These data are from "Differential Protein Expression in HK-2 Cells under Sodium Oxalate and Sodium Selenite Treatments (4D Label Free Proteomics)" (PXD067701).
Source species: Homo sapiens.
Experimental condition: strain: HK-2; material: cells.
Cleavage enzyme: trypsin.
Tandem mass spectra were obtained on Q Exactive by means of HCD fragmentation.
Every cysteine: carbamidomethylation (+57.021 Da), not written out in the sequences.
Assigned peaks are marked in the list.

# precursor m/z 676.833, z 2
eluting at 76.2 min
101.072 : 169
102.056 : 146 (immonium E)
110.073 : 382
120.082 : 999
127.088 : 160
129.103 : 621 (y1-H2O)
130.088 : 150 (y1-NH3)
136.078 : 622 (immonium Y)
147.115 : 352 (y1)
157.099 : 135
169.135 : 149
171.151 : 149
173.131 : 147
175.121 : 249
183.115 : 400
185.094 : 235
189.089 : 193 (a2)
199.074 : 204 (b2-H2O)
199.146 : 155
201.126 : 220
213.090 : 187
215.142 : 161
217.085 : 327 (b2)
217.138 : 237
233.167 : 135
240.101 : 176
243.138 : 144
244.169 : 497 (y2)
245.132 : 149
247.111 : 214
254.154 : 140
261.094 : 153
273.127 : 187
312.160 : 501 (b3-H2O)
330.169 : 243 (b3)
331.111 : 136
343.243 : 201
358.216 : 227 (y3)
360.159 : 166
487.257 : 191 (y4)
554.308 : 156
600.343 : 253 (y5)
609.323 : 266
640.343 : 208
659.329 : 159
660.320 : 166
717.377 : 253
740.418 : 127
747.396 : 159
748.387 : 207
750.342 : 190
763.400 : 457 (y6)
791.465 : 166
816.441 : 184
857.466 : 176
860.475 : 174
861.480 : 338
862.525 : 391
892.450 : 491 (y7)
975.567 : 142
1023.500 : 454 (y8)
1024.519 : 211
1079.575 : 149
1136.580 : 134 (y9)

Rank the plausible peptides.
DTLMEYLENPK (99%)

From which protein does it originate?
Cytochrome c (CYCS, P99999), residues 63 to 73.

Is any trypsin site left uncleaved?
Missed cleavages: none.

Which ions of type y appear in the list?
y1, y2, y3, y4, y5, y6, y7, y8 and y9.

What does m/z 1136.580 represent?
Ion y9 is the peak at m/z 1136.580: the last 9 residues (LMEYLENPK), charge 1+.